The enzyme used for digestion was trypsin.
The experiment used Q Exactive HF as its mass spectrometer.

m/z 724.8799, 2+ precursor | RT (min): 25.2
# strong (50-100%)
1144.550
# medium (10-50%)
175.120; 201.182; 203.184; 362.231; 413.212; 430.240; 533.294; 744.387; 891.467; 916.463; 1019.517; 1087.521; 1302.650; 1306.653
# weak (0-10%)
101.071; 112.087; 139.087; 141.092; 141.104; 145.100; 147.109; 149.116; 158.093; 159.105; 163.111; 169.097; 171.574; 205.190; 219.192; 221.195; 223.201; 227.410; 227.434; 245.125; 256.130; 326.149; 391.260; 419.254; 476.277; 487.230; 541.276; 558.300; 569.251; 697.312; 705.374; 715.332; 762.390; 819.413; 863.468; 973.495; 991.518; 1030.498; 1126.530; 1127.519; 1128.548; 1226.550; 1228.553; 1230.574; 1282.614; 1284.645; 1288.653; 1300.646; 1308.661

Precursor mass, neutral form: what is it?
By the relation M = (m/z − 1.00728) × 2, M is 1447.745 Da.

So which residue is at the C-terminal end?
Arginine (R).

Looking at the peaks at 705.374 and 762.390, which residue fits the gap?
A gap of 57.016 fits glycine (G), residue mass 57.021.

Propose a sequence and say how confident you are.
[iTRAQ8plex]-GGGGPGGFQPASR
Match confidence: very high, 99%
Also possible: n/a

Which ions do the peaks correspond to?
101.07 = imm. Q, 112.09 = imm. R-NH3, 158.09 = y1-NH3, 175.12 = y1, 245.13 = y2-NH3, 256.13 = internal-PAS, 362.23 = b1, 391.26 = a2, 413.21 = y4-NH3, 419.25 = b2, 430.24 = y4, 476.28 = b3, 487.23 = internal-PGGFQ, 533.29 = b4, 541.28 = y5-NH3, 558.30 = y5, 705.37 = y6, 744.39 = b7, 762.39 = y7, 819.41 = y8, 863.47 = a8, 891.47 = b8, 916.46 = y9, 973.50 = y10, 1019.52 = b9, 1030.50 = y11, 1087.52 = y12